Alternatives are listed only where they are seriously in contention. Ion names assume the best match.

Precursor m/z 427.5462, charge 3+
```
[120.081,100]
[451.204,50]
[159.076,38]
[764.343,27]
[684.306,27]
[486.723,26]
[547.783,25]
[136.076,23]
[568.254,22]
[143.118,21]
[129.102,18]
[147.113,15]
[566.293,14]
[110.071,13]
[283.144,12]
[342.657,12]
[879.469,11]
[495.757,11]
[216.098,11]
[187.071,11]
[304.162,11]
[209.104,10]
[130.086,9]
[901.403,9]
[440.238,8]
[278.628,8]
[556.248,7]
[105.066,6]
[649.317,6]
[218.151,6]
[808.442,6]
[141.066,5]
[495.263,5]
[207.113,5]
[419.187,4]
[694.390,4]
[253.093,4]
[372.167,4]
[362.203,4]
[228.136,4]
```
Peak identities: 120.081 F immonium, 129.102 y1-H2O, 130.086 y1-NH3, 147.113 y1, 159.076 a2, 187.071 b2, 216.098 internal SQ, 362.203 y3, 440.238 y8++, 495.263 y9-H2O++, 495.757 y9-NH3++, 547.783 y10++, 566.293 y5, 694.390 y6, 879.469 y8
Matches:
* DASQANKGFNTK: 99%
PTMs: none
Molecular formula: C53H85N17O20
Monoisotopic mass: 1279.6157 Da
Bond coverage: 6 of 11
Neutral mass: 1279.617 Da
Stretches of unproven order: D1-A2, S3-Q4, A5-N6, G8-F9, N10-T11

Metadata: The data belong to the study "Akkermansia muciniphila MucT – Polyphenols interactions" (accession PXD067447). The biological material was derived from Akkermansia muciniphila ATCC BAA-835. Protein cleavage by trypsin. Peptides were fragmented with HCD and the spectra were recorded on Orbitrap Exploris 480.